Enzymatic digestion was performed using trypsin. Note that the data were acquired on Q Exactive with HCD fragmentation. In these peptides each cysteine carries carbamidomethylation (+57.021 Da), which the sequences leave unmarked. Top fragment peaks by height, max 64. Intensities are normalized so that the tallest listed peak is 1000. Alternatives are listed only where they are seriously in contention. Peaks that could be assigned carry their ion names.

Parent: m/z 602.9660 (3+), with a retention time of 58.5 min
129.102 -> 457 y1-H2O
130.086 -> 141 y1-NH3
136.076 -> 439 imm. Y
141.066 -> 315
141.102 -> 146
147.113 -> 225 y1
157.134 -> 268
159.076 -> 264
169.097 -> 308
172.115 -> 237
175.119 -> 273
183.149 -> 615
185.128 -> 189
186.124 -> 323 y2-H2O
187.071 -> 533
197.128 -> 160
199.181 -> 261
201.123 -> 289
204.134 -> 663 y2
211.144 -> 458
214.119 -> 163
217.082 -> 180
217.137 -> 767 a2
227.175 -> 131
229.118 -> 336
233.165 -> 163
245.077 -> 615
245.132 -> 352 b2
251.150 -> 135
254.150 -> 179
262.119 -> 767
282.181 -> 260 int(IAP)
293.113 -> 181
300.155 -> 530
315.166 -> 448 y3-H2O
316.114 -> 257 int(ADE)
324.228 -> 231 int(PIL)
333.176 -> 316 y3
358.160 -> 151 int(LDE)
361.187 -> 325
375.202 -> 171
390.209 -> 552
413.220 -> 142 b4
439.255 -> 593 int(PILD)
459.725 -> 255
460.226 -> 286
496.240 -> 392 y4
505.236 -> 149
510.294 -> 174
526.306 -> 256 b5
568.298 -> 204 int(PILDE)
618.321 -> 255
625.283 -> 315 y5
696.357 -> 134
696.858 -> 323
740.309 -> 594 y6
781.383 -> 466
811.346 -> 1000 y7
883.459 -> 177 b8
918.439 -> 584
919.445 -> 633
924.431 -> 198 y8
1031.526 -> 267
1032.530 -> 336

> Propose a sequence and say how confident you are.
MIAPILDEIADEYEGK
Estimated probability: 0.99
Further peaks fit a co-eluting peptide: ADLLFNVIHYLDSQR [z=3] - y1 175.119, b2 187.071, b3 300.155, y3 390.209, y4 505.236, y5 618.321, y6 781.383, y7 918.439, y8 1031.526